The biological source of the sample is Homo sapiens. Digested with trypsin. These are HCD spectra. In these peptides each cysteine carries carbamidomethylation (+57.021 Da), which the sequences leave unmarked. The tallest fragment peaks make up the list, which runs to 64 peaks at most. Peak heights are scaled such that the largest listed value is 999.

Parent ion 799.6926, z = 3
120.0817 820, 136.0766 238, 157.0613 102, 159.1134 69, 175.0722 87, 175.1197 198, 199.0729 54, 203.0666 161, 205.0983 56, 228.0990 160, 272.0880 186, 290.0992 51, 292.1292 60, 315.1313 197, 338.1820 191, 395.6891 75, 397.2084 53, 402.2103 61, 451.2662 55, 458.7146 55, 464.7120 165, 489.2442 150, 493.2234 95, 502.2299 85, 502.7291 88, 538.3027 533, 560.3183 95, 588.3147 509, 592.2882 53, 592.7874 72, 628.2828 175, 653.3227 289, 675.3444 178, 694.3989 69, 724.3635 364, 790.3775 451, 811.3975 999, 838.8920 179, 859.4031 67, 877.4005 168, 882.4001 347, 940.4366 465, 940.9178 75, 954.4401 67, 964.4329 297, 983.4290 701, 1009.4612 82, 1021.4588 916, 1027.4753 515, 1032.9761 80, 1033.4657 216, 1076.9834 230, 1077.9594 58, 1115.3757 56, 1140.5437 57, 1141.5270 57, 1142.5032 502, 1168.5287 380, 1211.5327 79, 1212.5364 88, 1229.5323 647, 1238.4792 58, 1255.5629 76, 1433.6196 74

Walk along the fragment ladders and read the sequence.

Precursor neutral mass is 2396.056 Da (m/z 799.6926, charge state 3+).

y ions, from the C-terminus, starting at water plus a proton (19.018):
y1 175.1197: +156.1019 = R
y2 338.1820: +163.0623 = Y
y3 451.2662: +113.0842 = L/I
y4 538.3027: +87.0365 = S
y5 653.3227: +115.0200 = D
y6 724.3635: +71.0408 = A
y7 811.3975: +87.0340 = S
y8 940.4366: +129.0391 = E
y9 1027.4753: +87.0387 = S
y10 1142.5032: +115.0279 = D
y11 1229.5323: +87.0291 = S
y13 1433.6196: +204.0873 = a gap that fits F + G (order open)
Delta mass, final y ion to intact peptide (MH+): 963.44 = a gap, not read here

b ladder (N-terminus first), start = proton (1.007):
b? 402.2103: +401.2030 = a gap, not read here
b? 489.2442: +87.0339 = S
b? 588.3147: +99.0705 = V
b? 675.3444: +87.0297 = S
b? 790.3775: +115.0331 = D
b? 877.4005: +87.0230 = S
b? 964.4329: +87.0324 = S
b? 1021.4588: +57.0259 = G
b? 1168.5287: +147.0699 = F
b? 1255.5629: +87.0342 = S

Result: <401.2030>SVSDSSGFSDSESADSLYR, incomplete where a mass is shown. Read L as L or I.

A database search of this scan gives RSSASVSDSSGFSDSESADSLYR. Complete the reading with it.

RSSA weighs 401.202, for the gap of 401.2030.
Calculated mass 2396.036 Da; observed 2396.056 Da.

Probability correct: 0.99
What each peak is:
- y7, 811.40
- b11, 1021.46
- imm(F), 120.08
- y11, 1229.53
- y4, 538.30
- y9, 1027.48
- b6, 588.31
- y10, 1142.50
- y8, 940.44
- b8, 790.38
- b12, 1168.53
- y6, 724.36
- b10, 964.43
- y5, 653.32
- imm(Y), 136.08
- y1, 175.12
- y2, 338.18
- internal SDS-H2O, 272.09
- b7, 675.34
- b13^2, 628.28
- b9, 877.40
- internal SD, 203.07
- b5, 489.24
- internal SS-H2O, 157.06
- a6, 560.32
- y11-H2O 13C, 1212.54
- b11-H2O^2 13C, 502.73
- internal SS, 175.07
- b11-H2O^2, 502.23
- y9-H2O, 1009.46
- y11-H2O, 1211.53
- b13, 1255.56
- b8^2, 395.69
- y13, 1433.62
- b9-H2O, 859.40
- b4, 402.21
- internal SGF, 292.13
- internal GF, 205.10
- y3, 451.27
- internal SDS, 290.10